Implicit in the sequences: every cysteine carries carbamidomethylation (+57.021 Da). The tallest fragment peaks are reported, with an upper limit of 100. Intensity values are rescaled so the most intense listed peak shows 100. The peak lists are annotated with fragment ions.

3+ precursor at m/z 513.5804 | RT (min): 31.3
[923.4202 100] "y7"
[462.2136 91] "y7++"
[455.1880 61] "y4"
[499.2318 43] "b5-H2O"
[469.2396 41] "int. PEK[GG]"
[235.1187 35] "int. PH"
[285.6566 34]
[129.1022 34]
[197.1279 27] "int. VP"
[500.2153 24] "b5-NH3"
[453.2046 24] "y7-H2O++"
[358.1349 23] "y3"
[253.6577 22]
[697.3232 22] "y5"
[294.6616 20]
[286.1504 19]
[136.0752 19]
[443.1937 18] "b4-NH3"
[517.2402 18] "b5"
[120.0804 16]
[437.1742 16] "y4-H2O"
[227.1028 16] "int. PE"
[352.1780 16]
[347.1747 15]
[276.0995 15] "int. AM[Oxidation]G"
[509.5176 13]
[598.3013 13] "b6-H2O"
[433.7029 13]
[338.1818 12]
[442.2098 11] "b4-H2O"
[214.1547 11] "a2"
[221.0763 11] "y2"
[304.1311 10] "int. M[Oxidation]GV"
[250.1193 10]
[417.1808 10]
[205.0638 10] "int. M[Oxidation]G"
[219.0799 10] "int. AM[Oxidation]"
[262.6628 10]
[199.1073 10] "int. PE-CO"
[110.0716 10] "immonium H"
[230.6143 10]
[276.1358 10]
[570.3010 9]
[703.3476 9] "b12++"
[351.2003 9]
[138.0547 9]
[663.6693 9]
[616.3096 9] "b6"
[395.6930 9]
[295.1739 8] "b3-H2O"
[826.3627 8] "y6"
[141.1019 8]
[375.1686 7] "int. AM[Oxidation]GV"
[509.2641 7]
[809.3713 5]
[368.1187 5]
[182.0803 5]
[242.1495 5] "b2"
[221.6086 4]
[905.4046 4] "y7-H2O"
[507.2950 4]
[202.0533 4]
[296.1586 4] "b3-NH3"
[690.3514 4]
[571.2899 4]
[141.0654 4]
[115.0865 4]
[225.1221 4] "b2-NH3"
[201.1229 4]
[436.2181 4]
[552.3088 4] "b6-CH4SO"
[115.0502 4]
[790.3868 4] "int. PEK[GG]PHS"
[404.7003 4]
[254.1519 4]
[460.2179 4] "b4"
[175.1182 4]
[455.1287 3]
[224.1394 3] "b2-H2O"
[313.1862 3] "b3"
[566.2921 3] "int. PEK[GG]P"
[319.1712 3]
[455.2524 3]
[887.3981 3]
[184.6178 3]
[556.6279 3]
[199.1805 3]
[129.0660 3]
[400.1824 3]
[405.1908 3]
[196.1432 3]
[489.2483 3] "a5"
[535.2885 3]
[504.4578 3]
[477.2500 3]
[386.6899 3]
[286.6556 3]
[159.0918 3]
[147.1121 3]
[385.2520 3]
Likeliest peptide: QLAM[Oxidation]GVPEK[GG]PHSD
Assignment confidence: confident, 99%
PTMs: oxidation on M4 and a diglycine remnant of ubiquitin on K9
Chemical formula: C64H103N19O23S
Error: -0.1 ppm
Intensity explained: 62%
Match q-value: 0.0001
Measured neutral mass: 1537.719 Da
Residues the ladder does not order: Q1-L2

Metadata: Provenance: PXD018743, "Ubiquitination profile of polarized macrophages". Species of origin: Mus musculus. enzyme=trypsin. The instrument in this experiment was Q Exactive; ions were fragmented by HCD.